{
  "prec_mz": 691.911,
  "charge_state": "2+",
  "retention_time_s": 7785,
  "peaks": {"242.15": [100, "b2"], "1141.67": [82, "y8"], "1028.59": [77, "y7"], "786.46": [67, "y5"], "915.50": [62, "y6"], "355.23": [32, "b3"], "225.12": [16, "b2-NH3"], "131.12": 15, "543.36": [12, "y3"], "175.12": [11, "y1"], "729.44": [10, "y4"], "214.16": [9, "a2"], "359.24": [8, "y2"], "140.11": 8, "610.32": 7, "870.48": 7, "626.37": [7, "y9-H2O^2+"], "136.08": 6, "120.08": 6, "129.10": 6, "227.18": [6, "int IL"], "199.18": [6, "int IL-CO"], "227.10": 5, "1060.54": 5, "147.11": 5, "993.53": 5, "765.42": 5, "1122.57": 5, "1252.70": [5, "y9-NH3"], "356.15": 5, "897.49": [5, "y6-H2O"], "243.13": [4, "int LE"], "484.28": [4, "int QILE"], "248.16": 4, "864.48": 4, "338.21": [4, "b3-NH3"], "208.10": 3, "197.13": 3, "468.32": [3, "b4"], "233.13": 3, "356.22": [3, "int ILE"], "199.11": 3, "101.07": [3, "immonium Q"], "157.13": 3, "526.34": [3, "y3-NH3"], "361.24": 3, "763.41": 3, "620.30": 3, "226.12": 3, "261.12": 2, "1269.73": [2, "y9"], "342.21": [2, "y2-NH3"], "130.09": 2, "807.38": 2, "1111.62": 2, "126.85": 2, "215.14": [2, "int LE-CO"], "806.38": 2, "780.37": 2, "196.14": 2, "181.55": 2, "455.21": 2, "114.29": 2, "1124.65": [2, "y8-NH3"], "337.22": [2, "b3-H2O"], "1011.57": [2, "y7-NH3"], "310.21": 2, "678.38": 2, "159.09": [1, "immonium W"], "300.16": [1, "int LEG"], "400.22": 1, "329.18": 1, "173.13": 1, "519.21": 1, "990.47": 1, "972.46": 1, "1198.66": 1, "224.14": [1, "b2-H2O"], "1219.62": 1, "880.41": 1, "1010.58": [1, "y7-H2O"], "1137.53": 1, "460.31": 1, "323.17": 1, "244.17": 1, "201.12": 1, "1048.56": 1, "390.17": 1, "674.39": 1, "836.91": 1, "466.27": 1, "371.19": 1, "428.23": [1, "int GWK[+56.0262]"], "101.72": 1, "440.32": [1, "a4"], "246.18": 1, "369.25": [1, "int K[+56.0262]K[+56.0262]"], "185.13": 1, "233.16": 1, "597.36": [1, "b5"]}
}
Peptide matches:
- IQILEGWK[+56.0262]K[+56.0262]R: 90%
PTMs: propionylation on K8 and propionylation on K9
Formula: C65H107N17O16
Calculated monoisotopic mass: 1381.8082 Da
Explained intensity: 76%
Protein's organism: Homo sapiens
Order not shown by the fragments: none

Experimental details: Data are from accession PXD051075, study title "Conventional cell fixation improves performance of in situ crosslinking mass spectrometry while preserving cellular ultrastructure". Organisms in this study: Escherichia coli and Homo sapiens. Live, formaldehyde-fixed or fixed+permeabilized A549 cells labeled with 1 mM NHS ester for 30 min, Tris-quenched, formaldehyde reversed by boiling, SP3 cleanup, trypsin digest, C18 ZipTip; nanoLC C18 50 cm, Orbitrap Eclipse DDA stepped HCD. Digestion was done with trypsin. Acquired on Orbitrap Eclipse with HCD.